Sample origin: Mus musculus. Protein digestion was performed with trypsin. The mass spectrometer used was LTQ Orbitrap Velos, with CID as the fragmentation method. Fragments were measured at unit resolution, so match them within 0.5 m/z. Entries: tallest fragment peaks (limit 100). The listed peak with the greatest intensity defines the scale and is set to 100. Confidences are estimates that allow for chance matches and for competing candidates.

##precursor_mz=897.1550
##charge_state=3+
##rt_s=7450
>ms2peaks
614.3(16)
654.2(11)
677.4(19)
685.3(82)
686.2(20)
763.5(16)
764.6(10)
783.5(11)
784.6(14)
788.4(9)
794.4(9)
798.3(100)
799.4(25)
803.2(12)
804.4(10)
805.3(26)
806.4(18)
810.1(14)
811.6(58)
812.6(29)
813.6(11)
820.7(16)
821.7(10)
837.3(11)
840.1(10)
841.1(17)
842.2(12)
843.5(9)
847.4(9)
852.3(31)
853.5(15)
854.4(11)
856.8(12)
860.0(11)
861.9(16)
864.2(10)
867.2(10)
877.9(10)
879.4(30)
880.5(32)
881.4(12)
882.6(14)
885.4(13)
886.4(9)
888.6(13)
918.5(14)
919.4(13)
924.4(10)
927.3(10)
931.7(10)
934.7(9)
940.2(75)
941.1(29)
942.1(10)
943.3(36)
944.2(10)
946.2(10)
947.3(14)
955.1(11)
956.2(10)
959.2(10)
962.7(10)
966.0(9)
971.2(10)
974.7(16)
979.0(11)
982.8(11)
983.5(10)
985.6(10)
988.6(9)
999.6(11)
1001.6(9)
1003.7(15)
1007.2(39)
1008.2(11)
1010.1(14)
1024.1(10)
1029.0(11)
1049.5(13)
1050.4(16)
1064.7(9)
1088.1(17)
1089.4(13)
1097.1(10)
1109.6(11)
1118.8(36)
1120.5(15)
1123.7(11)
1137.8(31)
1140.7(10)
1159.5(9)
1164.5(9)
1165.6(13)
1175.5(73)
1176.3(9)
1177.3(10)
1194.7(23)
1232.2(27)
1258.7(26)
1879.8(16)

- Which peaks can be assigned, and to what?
  y5 677.4
b13++ 763.5
y6-NH3 788.4
y6 805.3
b5 811.6
b5 isotope 812.6
y7 918.5
y17++ 940.2
b16++ 943.3
b17++ 1007.2
y8 1049.5
b9 1109.6
y18++ 1118.8
b19++ 1137.8
y9 1164.5
y19++ 1175.5

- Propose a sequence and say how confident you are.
  NLILK[TMT6plex]PGGSLDGMDMLQNFLQR
Assignment confidence: 99%
Competing matches: none

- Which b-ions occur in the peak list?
  b5, b9, b13, b16, b17 and b19.

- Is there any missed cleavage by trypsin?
  No site was missed.

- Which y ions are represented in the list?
  y5, y6, y7, y8, y9, y17, y18 and y19.

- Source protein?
  Neurolysin, mitochondrial (Nln, Q91YP2), residues 667 to 688.